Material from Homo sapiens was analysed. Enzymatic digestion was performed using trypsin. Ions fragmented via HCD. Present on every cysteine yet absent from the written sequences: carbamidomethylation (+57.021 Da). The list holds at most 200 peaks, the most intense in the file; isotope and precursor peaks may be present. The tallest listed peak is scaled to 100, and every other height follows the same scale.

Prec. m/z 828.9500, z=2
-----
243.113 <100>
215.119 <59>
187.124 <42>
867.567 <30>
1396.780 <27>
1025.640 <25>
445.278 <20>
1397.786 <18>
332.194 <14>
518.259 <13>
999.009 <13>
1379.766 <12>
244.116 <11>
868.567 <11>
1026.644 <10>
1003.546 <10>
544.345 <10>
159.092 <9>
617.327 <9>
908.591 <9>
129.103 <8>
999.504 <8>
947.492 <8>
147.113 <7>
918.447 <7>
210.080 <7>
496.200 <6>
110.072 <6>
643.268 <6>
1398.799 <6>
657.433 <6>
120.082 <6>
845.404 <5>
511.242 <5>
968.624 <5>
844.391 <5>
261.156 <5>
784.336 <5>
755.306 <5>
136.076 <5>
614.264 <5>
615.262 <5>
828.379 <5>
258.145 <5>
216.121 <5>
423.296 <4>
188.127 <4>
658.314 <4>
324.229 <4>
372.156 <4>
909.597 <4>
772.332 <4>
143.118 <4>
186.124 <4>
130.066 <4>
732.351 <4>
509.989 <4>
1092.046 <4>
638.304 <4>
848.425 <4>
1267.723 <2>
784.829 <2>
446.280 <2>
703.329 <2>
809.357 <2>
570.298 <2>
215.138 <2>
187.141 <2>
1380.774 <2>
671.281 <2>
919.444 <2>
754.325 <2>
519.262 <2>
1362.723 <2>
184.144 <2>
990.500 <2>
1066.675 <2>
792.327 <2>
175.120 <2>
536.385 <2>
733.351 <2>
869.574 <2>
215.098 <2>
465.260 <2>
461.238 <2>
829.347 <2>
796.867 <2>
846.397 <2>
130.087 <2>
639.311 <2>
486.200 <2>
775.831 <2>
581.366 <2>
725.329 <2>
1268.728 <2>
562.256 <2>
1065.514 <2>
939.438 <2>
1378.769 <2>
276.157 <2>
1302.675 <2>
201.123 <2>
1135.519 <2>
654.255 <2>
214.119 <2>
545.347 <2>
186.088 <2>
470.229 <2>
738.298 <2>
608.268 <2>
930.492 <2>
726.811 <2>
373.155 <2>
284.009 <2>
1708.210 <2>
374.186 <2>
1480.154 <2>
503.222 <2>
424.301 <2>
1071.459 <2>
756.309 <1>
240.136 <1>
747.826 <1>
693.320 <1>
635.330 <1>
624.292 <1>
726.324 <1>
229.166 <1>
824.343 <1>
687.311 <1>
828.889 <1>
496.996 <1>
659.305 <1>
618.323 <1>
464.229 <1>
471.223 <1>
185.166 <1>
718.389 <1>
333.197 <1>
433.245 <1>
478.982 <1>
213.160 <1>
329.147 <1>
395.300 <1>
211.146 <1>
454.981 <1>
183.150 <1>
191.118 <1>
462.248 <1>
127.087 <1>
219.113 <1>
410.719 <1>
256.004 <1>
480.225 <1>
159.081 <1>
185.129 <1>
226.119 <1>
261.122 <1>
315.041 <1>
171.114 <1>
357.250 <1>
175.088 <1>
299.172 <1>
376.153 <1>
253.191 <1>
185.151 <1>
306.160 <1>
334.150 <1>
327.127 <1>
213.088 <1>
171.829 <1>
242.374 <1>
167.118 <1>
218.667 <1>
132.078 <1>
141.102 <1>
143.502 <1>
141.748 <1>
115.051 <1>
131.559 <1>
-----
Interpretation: [+42.0106]-FAENQGTPLLVIANK
Certainty: 99%
Calculated monoisotopic mass: 1655.8883 Da
Error: -1.7 ppm
Intensity explained: 46%
Source protein: ADP-ribosylation factor-like protein 4C (ARL4C, P56559)
Taxon: Homo sapiens
Neutral mass: 1655.885 Da
Order not fixed by the main ion series: F1-A2, E3-Q5, P8-L9
Labelled peaks:
120.082 → F immonium
129.103 → y1-H2O
130.087 → y1-NH3
147.113 → y1
183.150 → int PL-CO
185.129 → int IA
185.166 → int LV-CO
186.088 → int QG
211.146 → int PL
213.160 → int LV
243.113 → b2-H2O
244.116 → b2-H2O isotope
261.122 → b2
261.156 → y2
299.172 → int IAN
324.229 → int PLL
332.194 → y3
333.197 → y3 isotope
372.156 → b3-H2O
423.296 → int PLLV
424.301 → int PLLV isotope
445.278 → y4
446.280 → y4 isotope
486.200 → b4-H2O
536.385 → int PLLVI
544.345 → y5
545.347 → y5 isotope
614.264 → b5-H2O
657.433 → y6
671.281 → b6-H2O
772.332 → b7-H2O
867.567 → y8
868.567 → y8 isotope
869.574 → y8 2nd isotope
968.624 → y9
1025.640 → y10
1026.644 → y10 isotope
1378.769 → y13-H2O
1379.766 → y13-NH3
1380.774 → y13-NH3 isotope
1396.780 → y13
1397.786 → y13 isotope
1398.799 → y13 2nd isotope